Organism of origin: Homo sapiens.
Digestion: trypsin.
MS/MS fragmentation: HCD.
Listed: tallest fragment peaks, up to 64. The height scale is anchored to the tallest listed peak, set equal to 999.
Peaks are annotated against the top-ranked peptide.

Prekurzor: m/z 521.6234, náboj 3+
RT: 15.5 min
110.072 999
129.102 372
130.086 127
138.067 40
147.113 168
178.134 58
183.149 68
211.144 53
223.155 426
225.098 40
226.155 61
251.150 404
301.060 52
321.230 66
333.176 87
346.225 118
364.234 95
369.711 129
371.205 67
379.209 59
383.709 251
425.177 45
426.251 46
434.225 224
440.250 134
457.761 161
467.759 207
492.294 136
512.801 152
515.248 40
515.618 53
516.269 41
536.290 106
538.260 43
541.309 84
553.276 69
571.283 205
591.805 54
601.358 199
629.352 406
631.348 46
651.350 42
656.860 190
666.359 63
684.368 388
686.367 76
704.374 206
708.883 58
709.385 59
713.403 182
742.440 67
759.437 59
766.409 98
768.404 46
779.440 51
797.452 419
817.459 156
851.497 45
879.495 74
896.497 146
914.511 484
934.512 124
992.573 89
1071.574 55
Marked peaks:
ion	m/z
imm. H	110.072
y1-H2O	129.102
y1-NH3	130.086
y1	147.113
a2	223.155
b2	251.150
y3	333.176
b3-H2O	346.225
b3	364.234
int. LQH	379.209
b6^2	383.709
int. HTGE	425.177
y4	434.225
b7^2	440.250
y8^2	467.759
b4	492.294
precursor-H2O^3	515.618
int. LQHH	516.269
y9^2	536.290
y5-H2O	553.276
y5	571.283
y10-NH3^2	591.805
a5	601.358
b5	629.352
y11^2	656.860
y6-H2O	666.359
y6	684.368
b12^2	708.883
b12^2+i	709.385
y12^2	713.403
b6	766.409
y7-H2O	779.440
y7	797.452
a7	851.497
b7	879.495
y8	934.512
b8	992.573
y9	1071.574
Interpretation: HLLQHHIIHTGEK
P(correct): 99%
Matched intensity: 73% | Backbone bonds with an ion: 11 of 12 | Taxon: Homo sapiens | Measured neutral mass: 1561.848 Da | Order not shown by the fragments: G11-E12
Further peaks fit a co-eluting peptide: KPLYGISHK, charge 2, m/z 521.81; its peaks: b2 226.155, y3 371.205, y5 541.309, y6 704.374, b7 759.437, y7 817.459, b8 896.497, y8 914.511